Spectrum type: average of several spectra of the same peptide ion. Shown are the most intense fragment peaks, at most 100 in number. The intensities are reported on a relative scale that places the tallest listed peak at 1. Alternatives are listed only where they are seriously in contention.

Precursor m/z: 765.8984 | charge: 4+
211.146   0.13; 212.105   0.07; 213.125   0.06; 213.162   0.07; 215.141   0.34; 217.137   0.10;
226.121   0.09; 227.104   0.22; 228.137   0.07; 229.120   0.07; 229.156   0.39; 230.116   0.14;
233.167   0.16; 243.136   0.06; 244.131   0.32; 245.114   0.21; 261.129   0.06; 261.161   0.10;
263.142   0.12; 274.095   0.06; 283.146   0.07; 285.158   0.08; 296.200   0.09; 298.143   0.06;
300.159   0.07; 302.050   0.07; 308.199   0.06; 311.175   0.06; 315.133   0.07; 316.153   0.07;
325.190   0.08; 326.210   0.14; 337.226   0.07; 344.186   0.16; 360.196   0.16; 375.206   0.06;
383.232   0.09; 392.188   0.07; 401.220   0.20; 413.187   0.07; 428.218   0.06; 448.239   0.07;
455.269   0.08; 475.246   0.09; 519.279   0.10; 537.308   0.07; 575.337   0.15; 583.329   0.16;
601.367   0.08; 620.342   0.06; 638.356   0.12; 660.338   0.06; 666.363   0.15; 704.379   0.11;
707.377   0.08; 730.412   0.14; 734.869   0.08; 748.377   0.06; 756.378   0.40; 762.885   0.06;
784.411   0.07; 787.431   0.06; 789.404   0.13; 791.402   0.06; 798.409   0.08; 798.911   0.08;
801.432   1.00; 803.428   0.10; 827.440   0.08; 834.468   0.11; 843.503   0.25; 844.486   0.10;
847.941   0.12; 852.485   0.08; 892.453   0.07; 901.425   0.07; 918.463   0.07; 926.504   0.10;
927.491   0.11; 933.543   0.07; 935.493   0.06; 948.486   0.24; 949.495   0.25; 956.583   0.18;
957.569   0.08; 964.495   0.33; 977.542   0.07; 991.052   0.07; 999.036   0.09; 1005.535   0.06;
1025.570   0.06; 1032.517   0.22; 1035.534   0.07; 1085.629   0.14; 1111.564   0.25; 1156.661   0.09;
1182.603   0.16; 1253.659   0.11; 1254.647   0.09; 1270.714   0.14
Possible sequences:
- LSDFVEQVYKVDTAVIAAFYPEWLTR | confident
Modified residues: none
Molecular formula: C145H214N32O41
Theoretical neutral mass: 3059.5644 Da
Backbone bonds with an ion: 12 of 25
Source protein: Hydrogenase-2 large chain (hybC, P0ACE0)
Position in protein: 250-275
Protein's organism: Escherichia coli
Residues the ladder does not order: L1-D3, F4-V8, Y9-K10, V11-T13, I16-A17, W23-R26
Fragment annotation: 575.337 (y_4) | 704.379 (y_5) | 801.432 (y_6) | 401.220 (y_6(2+)) | 964.495 (y_7) | 1111.564 (y_8) | 1182.603 (y_9) | 926.504 (y_16(2+)) | 316.153 (b_3) | 918.463 (b_8) | 762.885 (b_13(2+)) | 798.409 (b_14(2+)) | 847.941 (b_15(2+)) | 784.411 (y_6-17) | 298.143 (b_3-18) | 789.404 (b_14-18(2+)) | 413.187 (int PEW) | 798.911 (b_14(2+) isotope)

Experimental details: Sample organism: Escherichia coli. Method used for fragmentation: HCD.